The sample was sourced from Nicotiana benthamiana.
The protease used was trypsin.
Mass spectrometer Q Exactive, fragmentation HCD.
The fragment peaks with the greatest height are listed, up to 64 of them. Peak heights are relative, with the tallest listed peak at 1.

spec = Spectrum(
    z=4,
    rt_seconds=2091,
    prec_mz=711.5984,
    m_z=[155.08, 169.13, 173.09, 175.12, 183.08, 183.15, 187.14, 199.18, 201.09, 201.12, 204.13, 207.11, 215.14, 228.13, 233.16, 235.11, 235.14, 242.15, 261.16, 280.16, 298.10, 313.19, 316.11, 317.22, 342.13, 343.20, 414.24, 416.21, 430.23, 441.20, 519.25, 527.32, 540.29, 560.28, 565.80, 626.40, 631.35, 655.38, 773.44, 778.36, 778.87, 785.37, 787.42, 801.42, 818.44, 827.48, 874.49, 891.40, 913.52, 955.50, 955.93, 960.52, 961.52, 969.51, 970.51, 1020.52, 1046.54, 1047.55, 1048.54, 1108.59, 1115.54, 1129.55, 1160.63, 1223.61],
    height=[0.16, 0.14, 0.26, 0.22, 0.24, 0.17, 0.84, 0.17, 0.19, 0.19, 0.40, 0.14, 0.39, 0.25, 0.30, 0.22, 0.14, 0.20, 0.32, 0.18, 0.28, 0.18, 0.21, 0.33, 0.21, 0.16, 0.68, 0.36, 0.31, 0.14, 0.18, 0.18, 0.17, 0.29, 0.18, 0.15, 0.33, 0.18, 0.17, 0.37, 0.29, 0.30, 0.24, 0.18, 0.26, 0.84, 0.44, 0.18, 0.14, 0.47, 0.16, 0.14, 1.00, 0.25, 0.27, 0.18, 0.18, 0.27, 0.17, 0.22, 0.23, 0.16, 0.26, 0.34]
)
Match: TLQALQYVQENPDEVC[+57.0215]PAGWKPGDK - likely; TLQALQYVQDNPDEVC[+57.0215]PAGWKPGEK - unlikely
Neutral mass: 2842.364 Da
What each peak is (first sequence): 187.14 [a2], 414.24 [b4], 955.50 [y9], 215.14 [b2], 778.36 [y14++], 416.21 [y4], 818.44 [b7], 787.42 [y7], 1115.54 [y10], 342.13 [PDE internal], 801.42 [b7-NH3], 519.25 [y14+++], 313.19 [LQA internal], 655.38 [b6], 527.32 [b5], 891.40 [y16-NH3++], 540.29 [PAGWK internal], 343.20 [b3], 441.20 [PDEV internal]
Probably mixed in: EADFSTDDLILGK (2+, m/z 712.35): 201.09 [b2], 204.13 [y2], 316.11 [b3], 317.22 [y3], 773.44 [y7], 874.49 [y8], 961.52 [y9], 1108.59 [y10], 1223.61 [y11]